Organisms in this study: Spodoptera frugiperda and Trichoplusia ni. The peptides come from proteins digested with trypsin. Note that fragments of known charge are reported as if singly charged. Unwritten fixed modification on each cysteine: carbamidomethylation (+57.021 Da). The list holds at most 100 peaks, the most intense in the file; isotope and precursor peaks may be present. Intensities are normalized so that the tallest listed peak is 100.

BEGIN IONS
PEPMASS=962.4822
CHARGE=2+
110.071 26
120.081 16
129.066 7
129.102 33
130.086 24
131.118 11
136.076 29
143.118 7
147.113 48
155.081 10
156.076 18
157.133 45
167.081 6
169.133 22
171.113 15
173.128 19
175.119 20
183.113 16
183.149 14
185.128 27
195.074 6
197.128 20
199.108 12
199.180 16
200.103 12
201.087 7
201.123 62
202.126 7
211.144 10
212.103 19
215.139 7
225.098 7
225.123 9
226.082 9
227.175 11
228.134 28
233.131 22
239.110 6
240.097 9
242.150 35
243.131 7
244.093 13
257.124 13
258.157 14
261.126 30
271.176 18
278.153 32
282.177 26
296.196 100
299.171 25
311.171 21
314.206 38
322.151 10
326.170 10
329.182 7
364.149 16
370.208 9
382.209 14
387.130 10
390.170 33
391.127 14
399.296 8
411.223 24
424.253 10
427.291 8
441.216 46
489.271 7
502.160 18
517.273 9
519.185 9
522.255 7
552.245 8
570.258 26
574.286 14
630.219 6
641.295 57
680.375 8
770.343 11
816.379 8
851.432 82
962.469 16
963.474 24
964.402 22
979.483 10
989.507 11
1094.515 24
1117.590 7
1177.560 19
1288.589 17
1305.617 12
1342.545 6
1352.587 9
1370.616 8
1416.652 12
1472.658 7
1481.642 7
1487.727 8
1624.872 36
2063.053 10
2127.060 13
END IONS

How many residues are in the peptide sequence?
The peptide is 16 residues long.

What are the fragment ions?
147.113 (y1); 278.153 (y2); 441.216 (y3); 570.258 (y4); 641.295 (y5); 851.432 (y7); 979.483 (y8); 1094.515 (y9); 201.123 (b2); 314.206 (b3); 427.291 (b4); 129.102 (y1-H2O); 130.086 (y1-NH3); 261.126 (y2-NH3); 552.245 (y4-H2O); 1177.560 (y10-CH4SO); 1305.617 (y11-CH4SO); 1352.587 (y11-NH3); 183.113 (b2-H2O); 296.196 (b3-H2O); 173.128 (a2); 399.296 (a4); 364.149 (int(AEY)); 370.208 (int(LQQ)); 391.127 (int(QM[+15.9949]D)); 411.223 (int(PIAE)); 519.185 (int(QQM[+15.9949]D)); 574.286 (int(PIAEY)); 136.076 (imm Y); 202.126 (b2 13C)

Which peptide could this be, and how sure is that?
LSILQQM[+15.9949]DQPIAEYMK
Probability: 99%
Other possibilities: none in contention

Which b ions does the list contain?
b2, b3 and b4.

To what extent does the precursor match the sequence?
The theoretical value, m/z 962.4814, yields a relative error of +0.9 ppm.